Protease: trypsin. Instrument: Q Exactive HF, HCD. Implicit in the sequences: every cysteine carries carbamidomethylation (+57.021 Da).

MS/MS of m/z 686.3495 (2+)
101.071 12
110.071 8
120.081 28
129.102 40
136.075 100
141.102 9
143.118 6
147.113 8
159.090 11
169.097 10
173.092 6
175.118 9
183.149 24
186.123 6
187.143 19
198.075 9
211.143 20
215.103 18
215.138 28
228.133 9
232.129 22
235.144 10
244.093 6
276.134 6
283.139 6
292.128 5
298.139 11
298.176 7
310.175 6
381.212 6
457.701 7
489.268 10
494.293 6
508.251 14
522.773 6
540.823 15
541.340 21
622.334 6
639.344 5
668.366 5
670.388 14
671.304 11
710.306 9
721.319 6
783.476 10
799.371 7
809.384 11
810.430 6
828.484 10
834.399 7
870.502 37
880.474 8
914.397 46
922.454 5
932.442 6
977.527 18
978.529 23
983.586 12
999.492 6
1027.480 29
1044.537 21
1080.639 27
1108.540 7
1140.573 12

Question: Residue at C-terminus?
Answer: Valine, written V.

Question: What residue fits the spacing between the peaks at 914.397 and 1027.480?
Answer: Delta = 113.083; match: leucine or isoleucine (L/I) (residue mass 113.084).

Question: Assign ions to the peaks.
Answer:
232.129	y2
508.251	b4
671.304	b5
799.371	b6
914.397	b7
457.701	b7(2+)
1027.480	b8
1140.573	b9
215.103	y2-NH3
999.492	a8
101.071	Imm-Q
110.071	Imm-H
136.075	Imm-Y

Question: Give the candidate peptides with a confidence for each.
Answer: HLQEYQDLLNV
Conf.: very high, 99%
Also possible: none found

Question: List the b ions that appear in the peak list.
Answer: b4, b5, b6, b7, b8 and b9.

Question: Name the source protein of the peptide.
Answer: Glial fibrillary acidic protein (GFAP, P14136), residues 345 to 355.